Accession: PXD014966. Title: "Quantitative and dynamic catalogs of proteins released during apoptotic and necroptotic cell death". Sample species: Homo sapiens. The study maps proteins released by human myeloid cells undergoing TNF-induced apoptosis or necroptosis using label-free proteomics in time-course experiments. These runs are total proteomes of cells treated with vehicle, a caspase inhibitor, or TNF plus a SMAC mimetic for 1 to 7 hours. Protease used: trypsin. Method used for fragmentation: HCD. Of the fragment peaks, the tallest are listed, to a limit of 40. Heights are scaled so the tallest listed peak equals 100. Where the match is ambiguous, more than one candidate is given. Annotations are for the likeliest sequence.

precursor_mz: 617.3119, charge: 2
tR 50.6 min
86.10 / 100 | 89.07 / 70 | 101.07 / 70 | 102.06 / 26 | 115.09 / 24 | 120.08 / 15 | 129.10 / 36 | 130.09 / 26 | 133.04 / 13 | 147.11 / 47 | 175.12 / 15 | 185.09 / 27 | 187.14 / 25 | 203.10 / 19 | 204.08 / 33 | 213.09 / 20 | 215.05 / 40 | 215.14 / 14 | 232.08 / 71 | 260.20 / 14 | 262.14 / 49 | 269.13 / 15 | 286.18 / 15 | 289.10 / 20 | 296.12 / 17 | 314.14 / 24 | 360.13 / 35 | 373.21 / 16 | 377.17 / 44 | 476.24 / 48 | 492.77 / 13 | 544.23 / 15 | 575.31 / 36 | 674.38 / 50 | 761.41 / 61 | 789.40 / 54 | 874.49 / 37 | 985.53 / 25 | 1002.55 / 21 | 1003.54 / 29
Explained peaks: 86.10 immonium L/I, 101.07 immonium Q, 129.10 y_1-H2O, 130.09 y_1-NH3, 133.04 immonium C(cam), 147.11 y_1, 204.08 a_2, 232.08 b_2, 262.14 y_2, 286.18 int. SVV, 289.10 int. C(+57.02)Q, 360.13 b_3, 377.17 y_3, 476.24 y_4, 492.77 y_9-H2O²⁺, 575.31 y_5, 674.38 y_6, 761.41 y_7, 874.49 y_8, 985.53 y_9-NH3, 1002.55 y_9
Interpretation: AC(+57.02)QLSVVVDDK (confidence 99%)
Mods: carbamidomethylation on C2
Precursor mass error: +1.7 ppm
Bond coverage: 9 of 10
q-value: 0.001
Taxon: Homo sapiens
Neutral mass: 1232.609 Da
Residues whose order the peaks leave open: A1-C2